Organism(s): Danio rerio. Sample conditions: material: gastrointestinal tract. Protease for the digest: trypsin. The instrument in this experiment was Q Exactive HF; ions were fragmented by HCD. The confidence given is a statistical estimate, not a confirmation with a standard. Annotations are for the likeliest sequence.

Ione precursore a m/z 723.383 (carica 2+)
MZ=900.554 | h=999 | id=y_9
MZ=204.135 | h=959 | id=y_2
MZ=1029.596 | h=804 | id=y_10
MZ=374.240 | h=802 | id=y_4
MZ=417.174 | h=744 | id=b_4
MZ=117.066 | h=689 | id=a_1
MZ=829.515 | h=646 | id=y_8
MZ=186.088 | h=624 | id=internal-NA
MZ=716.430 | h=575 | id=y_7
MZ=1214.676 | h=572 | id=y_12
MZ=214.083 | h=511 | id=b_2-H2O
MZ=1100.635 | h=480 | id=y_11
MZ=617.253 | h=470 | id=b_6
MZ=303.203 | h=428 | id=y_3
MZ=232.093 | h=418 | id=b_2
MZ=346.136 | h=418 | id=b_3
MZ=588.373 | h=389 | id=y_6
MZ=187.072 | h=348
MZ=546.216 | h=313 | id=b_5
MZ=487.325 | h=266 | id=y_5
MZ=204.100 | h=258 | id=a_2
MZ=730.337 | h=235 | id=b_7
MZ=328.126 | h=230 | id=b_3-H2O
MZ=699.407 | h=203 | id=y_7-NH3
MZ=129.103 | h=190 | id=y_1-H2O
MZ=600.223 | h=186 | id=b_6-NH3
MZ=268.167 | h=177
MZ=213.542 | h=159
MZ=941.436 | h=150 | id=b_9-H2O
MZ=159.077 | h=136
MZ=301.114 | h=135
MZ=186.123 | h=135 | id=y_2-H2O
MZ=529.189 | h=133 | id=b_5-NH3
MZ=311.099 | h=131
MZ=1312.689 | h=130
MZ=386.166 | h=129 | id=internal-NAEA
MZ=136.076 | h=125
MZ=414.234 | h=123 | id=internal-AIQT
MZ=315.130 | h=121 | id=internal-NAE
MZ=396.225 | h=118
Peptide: (cam)-SSNAEAIQTIAVGK
Confidence: toss-up, 60%
Lower-ranked matches: -
Observed mass: 1444.751 Da